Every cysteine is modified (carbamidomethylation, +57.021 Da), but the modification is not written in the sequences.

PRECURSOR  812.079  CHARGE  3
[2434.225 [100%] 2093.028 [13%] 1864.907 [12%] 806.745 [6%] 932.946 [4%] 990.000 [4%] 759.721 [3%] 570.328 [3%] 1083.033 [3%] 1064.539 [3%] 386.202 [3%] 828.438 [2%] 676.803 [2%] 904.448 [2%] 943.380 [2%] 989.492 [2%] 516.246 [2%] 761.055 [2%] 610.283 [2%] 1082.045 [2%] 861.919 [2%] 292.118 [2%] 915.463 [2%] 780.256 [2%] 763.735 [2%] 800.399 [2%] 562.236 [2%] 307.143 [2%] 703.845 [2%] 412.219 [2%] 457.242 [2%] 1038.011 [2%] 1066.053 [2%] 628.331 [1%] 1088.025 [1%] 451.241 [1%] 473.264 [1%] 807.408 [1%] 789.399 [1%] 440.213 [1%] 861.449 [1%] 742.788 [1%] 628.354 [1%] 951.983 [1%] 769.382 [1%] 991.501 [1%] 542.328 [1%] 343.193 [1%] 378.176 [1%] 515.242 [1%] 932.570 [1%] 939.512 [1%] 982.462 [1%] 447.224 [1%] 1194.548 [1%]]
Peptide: ASLANIGSQIGDRDHATVLHACK (prob. 90%)
Molecular formula: C101H168N34O34S
Monoisotopic mass: 2433.2183 Da
Share of listed intensity explained: 67%
Taxon: Flavobacterium johnsoniae
Precursor neutral mass: 2433.215 Da
Order not shown by the fragments: A1-L3, S8-A16, T17-V18, C22-K23
Matched peaks:
| m/z | ion |
|---|---|
| 307.143 | y2 |
| 343.193 | b4 |
| 378.176 | y3 |
| 440.213 | b5-NH3 |
| 457.242 | b5 |
| 515.242 | y4 |
| 542.328 | a6 |
| 570.328 | b6 |
| 628.331 | y5 |
| 828.438 | y7 |
| 904.448 | y16²⁺ |
| 932.946 | y17²⁺ |
| 951.983 | b19-NH3²⁺ |
| 989.492 | y18²⁺ |
| 990.000 | y18²⁺ 13C |
| 1038.011 | y19-NH3²⁺ |
| 1064.539 | b21²⁺ |
| 1082.045 | y20²⁺ |
| 1864.907 | y17 |
| 2434.225 | p |

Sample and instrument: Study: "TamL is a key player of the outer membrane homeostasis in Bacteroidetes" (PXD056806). The sample comes from Flavobacterium johnsoniae. Experimental condition: medium: CYE medium. Protease: trypsin. Run on timsTOF Pro.